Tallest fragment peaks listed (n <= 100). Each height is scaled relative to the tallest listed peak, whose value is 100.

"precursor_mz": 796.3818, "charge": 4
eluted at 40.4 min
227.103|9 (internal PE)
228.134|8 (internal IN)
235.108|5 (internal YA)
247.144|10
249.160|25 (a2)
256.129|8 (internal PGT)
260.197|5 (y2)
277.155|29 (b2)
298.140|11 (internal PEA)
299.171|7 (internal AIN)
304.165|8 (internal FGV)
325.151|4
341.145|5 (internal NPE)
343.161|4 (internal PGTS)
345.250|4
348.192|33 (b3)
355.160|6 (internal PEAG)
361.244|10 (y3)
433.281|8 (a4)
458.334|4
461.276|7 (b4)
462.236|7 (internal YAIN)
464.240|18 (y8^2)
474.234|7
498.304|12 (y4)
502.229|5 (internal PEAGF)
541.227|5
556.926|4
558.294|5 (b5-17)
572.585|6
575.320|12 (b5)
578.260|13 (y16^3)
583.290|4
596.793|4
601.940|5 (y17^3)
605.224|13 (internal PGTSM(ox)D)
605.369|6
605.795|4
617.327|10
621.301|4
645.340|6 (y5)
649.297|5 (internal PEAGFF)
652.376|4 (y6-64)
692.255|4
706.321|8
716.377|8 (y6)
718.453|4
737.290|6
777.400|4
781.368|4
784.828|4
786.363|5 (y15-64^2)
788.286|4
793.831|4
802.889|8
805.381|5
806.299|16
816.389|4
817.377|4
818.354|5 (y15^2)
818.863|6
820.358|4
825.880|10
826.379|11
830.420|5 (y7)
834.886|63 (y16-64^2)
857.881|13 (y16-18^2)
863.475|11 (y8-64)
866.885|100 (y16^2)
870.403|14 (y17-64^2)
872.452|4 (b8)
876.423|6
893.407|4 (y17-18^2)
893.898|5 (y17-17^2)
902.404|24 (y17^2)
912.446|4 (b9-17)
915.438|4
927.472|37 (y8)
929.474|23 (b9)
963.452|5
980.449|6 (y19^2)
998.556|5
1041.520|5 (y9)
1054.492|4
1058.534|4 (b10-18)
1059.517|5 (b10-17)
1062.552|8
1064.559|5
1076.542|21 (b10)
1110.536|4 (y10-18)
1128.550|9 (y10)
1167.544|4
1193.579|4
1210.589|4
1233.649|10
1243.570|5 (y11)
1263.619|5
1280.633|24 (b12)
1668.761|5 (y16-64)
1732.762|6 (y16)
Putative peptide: LYAINPEAGFFGVAPGTSM(ox)DSNPNAM(ox)HTIK
Estimated confidence: almost certain, 99%
Lower-ranked matches: n/a
Calculated mass: 3181.4849 Da | Mass error: +4.2 ppm | Intensity explained: 74% | Bond coverage: 22 of 29 | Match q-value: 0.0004 | Organism: Acetivibrio thermocellus | Residues the ladder does not order: L1-Y2, P6-A8, G16-M19, I29-K30

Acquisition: Sample details: organism: SEM1b microbial consortium (Ruminiclostridium thermocellum, Coprothermobacter proteolyticus, Methanothermobacter thermautotrophicus and others); material: cells from culture; medium: spruce cellulose medium; time: 38 h. The peptides result from digestion with trypsin. Fragmentation: HCD; instrument: Q Exactive.